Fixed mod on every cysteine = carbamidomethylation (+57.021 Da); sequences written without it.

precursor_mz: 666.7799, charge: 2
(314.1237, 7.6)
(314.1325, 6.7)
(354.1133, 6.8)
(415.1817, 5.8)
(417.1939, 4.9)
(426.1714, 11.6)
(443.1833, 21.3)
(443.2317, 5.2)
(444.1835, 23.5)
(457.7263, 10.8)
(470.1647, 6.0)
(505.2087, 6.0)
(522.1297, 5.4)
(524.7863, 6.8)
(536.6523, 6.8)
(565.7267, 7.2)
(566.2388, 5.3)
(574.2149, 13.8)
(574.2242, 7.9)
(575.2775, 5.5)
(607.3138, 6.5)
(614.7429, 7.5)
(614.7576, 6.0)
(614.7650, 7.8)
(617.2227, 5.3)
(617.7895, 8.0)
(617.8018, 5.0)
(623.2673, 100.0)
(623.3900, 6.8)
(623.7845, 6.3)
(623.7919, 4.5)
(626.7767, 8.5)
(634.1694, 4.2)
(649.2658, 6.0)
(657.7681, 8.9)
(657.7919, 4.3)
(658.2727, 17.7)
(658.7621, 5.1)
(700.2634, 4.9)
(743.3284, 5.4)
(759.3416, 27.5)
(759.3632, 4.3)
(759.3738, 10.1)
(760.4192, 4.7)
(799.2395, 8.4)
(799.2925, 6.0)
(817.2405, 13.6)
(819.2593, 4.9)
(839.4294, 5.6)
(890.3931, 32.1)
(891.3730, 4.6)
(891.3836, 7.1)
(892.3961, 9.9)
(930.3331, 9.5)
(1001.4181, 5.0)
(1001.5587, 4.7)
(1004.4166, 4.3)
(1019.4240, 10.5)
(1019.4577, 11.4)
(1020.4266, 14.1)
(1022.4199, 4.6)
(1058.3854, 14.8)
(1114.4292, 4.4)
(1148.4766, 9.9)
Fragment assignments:
y5: 759.3416
y6: 890.3931
y7: 1019.4240
y8: 1148.4766
y9++: 623.2673
b3: 314.1325
b4: 443.1833
b5: 574.2149
b6: 817.2405
b7: 930.3331
b8: 1058.3854
y7-H2O: 1001.4181
y8-H2O++: 565.7267
y9-NH3++: 614.7576
b6-H2O: 799.2395
a4: 415.1817
parent-H3PO4++: 617.7895
parent-H2O++: 657.7681
parent-NH3++: 658.2727
Best match: SPEEMY[+79.9663]IQQK
Confidence: very high
Chemical formula: C54H86N13O22PS; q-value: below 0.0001; Source protein: Beta-catenin-interacting protein 1 (CTNNBIP1, Q9NSA3); Taxon: Homo sapiens; Neutral mass: 1331.545 Da

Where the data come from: Species: Homo sapiens. Experimental condition: strain: HEK293T; material: cell lysate; extract: TiO2 phosphopeptide enrichment. Protein cleavage by trypsin.